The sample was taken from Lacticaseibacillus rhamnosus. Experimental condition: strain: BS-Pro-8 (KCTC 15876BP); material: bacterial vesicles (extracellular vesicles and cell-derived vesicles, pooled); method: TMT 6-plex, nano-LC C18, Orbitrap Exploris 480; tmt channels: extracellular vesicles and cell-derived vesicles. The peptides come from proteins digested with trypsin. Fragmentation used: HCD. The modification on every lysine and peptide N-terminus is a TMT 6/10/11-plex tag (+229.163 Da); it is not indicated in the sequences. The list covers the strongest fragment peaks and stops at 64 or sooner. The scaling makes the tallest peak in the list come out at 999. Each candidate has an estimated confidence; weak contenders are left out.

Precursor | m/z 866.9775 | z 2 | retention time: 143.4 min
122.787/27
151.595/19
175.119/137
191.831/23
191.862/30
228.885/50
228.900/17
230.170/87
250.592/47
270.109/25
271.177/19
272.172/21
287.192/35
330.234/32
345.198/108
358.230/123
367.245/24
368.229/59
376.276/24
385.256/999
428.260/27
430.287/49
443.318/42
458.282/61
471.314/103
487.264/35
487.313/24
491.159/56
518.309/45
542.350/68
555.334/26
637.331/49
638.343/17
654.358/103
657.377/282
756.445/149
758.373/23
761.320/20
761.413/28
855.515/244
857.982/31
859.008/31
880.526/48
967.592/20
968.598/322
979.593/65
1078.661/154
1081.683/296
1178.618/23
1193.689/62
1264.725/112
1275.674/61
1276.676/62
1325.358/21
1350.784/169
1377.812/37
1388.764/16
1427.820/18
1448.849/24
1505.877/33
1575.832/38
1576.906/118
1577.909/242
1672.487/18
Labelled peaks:
175.119  y1
272.172  y2
518.309  y4
1178.618  y10
1275.674  y11
638.343  y11++
1388.764  y12
345.198  b1
458.282  b2
555.334  b3
430.287  a2
230.170  cleaved tag
1276.676  y11 iso1
Best candidate: DLPPVSVYDFVPR
How sure: 90%
Lower-ranked matches: -
Modified residues: only the fixed ones
Elemental formula: C79[13C]4H126N17[15N]O22
Precursor error: +0.3 ppm
Share of listed intensity explained: 13%
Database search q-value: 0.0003
From protein: tRNA (Adenosine(37)-N6)-threonylcarbamoyltransferase complex dimerization subunit type 1 TsaB (tsaB, A0AAP8LVS2)
Residues: 201-213
Measured neutral mass: 1731.940 Da